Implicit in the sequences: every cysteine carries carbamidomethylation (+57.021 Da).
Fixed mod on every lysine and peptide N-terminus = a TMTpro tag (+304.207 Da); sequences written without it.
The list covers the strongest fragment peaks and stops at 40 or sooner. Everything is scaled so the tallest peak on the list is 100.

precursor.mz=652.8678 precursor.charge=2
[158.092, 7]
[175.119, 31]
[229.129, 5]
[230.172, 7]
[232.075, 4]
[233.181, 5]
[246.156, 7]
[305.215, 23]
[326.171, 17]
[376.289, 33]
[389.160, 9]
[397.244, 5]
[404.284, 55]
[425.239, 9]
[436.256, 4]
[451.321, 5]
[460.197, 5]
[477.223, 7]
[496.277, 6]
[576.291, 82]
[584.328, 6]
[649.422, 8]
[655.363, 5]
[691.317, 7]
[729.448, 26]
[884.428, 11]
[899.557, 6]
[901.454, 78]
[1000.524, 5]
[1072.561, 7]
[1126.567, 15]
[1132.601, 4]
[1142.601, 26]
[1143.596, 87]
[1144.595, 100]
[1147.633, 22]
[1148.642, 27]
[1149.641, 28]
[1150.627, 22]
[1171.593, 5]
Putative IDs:
#1 VPLDVACAR - 99%
Modified residues: only the fixed ones
Elemental formula: C50[13C]7H98N14[15N]2O16S
Share of listed intensity explained: 52%
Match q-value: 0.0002
Organism: Homo sapiens
Neutral mass: 1303.721 Da
Peaks accounted for: 158.092 y1-NH3 | 175.119 y1 | 229.129 y2-NH3 | 232.075 internal AC | 246.156 y2 | 305.215 intact tag | 326.171 internal PLD | 376.289 a1 | 389.160 y3-NH3 | 404.284 b1 | 425.239 internal PLDV | 460.197 y4-NH3 | 477.223 y4 | 496.277 internal PLDVA | 576.291 y5 | 691.317 y6 | 729.448 b4 | 884.428 y8-NH3 | 899.557 b6 | 901.454 y8

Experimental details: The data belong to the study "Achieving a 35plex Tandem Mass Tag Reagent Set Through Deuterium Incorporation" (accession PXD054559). The sample originates from Homo sapiens. Sample conditions: material: cells. The proteins underwent trypsin digestion. Acquired with HCD fragmentation.